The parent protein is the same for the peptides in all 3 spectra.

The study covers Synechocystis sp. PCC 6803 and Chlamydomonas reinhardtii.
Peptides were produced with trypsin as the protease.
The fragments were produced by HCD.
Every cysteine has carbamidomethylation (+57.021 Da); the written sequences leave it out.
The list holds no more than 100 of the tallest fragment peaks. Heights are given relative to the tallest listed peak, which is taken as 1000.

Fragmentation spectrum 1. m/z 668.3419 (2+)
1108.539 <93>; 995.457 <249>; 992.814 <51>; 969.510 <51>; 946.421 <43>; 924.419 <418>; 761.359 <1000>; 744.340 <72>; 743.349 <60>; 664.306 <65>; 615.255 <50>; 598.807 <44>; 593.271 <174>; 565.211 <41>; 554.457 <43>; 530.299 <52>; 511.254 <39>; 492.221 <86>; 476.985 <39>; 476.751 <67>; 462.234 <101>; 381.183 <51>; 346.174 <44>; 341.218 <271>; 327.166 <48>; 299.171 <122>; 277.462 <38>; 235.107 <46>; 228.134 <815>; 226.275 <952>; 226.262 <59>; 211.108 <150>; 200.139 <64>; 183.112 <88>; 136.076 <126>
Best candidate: LNIAYPATGCQK (confident)
Matched peaks: 492.221: y4 | 593.271: y5 | 664.306: y6 | 761.359: y7 | 381.183: y7^2 | 924.419: y8 | 995.457: y9 | 1108.539: y10 | 228.134: b2 | 341.218: b3 | 743.349: y7-H2O | 744.340: y7-NH3 | 211.108: b2-NH3 | 200.139: a2 | 235.107: internal-AY | 299.171: internal-NIA | 327.166: internal-PATG | 462.234: internal-NIAY | 615.255: internal-PATGCQ | 136.076: imm(Y)

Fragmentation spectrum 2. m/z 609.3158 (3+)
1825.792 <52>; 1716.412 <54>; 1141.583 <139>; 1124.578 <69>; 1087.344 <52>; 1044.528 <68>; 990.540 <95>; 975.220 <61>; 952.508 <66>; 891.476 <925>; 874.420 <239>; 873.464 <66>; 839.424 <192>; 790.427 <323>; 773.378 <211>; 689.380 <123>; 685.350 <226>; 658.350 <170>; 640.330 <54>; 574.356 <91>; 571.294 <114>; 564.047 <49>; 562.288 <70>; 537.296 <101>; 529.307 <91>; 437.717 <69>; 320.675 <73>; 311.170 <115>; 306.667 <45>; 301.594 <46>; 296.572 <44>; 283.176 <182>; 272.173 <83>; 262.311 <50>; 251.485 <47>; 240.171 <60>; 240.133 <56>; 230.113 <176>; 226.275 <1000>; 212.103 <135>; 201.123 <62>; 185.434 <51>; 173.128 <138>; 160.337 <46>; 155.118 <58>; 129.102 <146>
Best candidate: KGEQELPGLTDEEKPR (confident)
Matched peaks: 272.173: y2 | 529.307: y4 | 658.350: y5 | 773.378: y6 | 874.420: y7 | 437.717: y7^2 | 1044.528: y9 | 1141.583: y10 | 571.294: y10^2 | 685.350: b6 | 839.424: b8 | 952.508: b9 | 320.675: y5-H2O^2 | 562.288: y10-H2O^2

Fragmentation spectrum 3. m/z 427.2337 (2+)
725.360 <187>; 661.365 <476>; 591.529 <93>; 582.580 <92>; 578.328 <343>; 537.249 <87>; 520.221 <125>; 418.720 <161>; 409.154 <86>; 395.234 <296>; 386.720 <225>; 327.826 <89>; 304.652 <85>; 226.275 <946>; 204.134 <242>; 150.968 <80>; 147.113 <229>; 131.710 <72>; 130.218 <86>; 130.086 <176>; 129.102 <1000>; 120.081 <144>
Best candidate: KM[Oxidation]FNLGK (confident)
Matched peaks: 147.113: y1 | 204.134: y2 | 578.328: y5 | 725.360: y6 | 537.249: b4 | 129.102: y1-H2O | 130.086: y1-NH3 | 661.365: y6-CH4SO | 520.221: b4-NH3 | 395.234: p-CH4SO^2 | 418.720: p-NH3^2 | 409.154: internal-M[Oxidation]FN | 120.081: imm(F)

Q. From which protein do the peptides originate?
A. 40S ribosomal protein S6 (CHLRE_09g400650v5, A8J1G8, Chlamydomonas reinhardtii).

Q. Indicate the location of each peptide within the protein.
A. LNIAYPATGCQK (3-14), KGEQELPGLTDEEKPR (118-133), KMFNLGK (145-151).

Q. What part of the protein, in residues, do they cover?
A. They account for 35 of the protein's 248 residues (14%).